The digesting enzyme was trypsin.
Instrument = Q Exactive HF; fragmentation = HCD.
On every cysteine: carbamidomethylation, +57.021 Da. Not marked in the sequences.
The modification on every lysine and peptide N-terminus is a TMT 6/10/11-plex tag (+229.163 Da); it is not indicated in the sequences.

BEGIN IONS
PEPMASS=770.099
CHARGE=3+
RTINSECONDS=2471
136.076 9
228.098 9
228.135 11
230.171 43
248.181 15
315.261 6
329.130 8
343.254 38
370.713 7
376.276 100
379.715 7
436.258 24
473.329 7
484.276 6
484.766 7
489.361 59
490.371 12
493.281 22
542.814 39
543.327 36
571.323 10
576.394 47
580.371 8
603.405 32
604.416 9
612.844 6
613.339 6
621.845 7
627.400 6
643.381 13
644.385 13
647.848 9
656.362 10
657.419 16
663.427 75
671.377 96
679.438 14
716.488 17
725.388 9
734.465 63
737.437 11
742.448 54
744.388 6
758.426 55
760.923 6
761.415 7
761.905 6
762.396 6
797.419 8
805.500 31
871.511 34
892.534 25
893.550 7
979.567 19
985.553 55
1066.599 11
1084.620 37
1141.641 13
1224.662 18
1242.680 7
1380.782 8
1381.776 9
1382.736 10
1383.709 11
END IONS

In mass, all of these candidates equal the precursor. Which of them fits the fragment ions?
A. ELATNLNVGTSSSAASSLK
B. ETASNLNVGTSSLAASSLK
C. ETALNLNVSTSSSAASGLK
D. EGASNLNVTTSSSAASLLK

Answer: A, ELATNLNVGTSSSAASSLK.

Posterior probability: 0.90
Also possible: LEATNLNVGTSSSAASSLK - 0.05
Peak identities (first sequence):
* 228.135 = NL internal
* 230.171 = whole tag
* 376.276 = y1
* 489.361 = y2
* 543.327 = b3
* 576.394 = y3
* 612.844 = y11++
* 644.385 = b4
* 663.427 = y4
* 734.465 = y5
* 758.426 = b5
* 805.500 = y6
* 871.511 = b6
* 892.534 = y7
* 979.567 = y8
* 985.553 = b7
* 1066.599 = y9
* 1084.620 = b8
* 1141.641 = b9
* 1224.662 = y11
* 1242.680 = b10